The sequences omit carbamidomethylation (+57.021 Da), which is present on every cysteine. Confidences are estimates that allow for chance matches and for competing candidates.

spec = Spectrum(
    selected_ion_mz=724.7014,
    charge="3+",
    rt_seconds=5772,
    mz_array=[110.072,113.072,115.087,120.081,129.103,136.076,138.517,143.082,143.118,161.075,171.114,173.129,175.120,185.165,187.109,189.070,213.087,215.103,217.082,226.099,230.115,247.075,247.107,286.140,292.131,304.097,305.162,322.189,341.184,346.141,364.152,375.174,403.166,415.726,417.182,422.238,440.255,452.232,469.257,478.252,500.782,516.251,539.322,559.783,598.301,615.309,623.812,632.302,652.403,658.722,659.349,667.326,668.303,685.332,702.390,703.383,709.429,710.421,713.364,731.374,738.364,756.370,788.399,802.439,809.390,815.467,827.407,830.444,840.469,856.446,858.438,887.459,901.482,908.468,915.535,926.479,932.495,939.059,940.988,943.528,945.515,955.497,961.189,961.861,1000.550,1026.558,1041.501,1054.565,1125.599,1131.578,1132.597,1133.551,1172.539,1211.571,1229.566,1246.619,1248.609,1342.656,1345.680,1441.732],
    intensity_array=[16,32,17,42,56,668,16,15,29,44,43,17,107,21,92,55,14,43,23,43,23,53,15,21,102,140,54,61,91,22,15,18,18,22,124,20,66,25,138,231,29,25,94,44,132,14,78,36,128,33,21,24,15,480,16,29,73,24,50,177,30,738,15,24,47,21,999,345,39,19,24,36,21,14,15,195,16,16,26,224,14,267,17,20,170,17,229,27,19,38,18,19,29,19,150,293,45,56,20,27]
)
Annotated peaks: {"115.087": "internal AA-CO", "120.081": "imm F", "136.076": "imm Y", "143.082": "internal AA", "143.118": "internal IG-CO", "161.075": "internal GM-CO", "171.114": "internal IG", "175.120": "y1", "187.109": "internal DV-CO", "189.070": "internal GM", "213.087": "internal PD", "215.103": "internal DV", "217.082": "internal SE", "230.115": "internal AAS", "247.075": "internal MD", "286.140": "internal DVA", "292.131": "b3", "304.097": "internal GMD", "305.162": "y2-NH3", "322.189": "y2", "341.184": "internal PDK", "346.141": "internal SEF-H2O", "364.152": "internal SEF", "403.166": "internal GMDV", "415.726": "b8++", "417.182": "internal IGMD", "440.255": "internal PDKV", "452.232": "y3-NH3", "469.257": "y3", "500.782": "b10++", "539.322": "internal PDKVV", "598.301": "y4", "623.812": "b12++", "632.302": "b6", "652.403": "internal PDKVVI", "667.326": "y5-H2O", "668.303": "y5-NH3", "685.332": "y5", "703.383": "a7", "713.364": "b7-H2O", "731.374": "b7", "738.364": "y6-H2O", "756.370": "y6", "809.390": "y7-H2O", "827.407": "y7", "830.444": "b8", "908.468": "y8-H2O", "915.535": "a9", "926.479": "y8", "940.988": "y17++", "943.528": "b9", "1000.550": "b10", "1041.501": "y9", "1172.539": "y10", "1229.566": "y11", "1246.619": "b12", "1342.656": "y12", "1345.680": "b13", "1441.732": "y13"}
Possible identities: {"AGYPDKVVIGMDVAASEFFR": "99%"}
Molecular formula: C99H150N24O29S; Monoisotopic mass: 2171.0721 Da; Precursor error: +4.7 ppm; Matched intensity: 83%; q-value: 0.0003; Protein: Beta-enolase (ENO3, A0ABM5EJR9); Residues: 234-253; Species: Pogona vitticeps; Precursor neutral mass: 2171.082 Da; Order not shown by the fragments: A1-Y3, P4-K6

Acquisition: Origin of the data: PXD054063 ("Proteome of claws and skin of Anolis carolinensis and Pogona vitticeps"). The study's record names Anolis carolinensis and Pogona vitticeps. enzyme=trypsin. The fragmentation method was HCD, and the measurements were made on Orbitrap Exploris 480.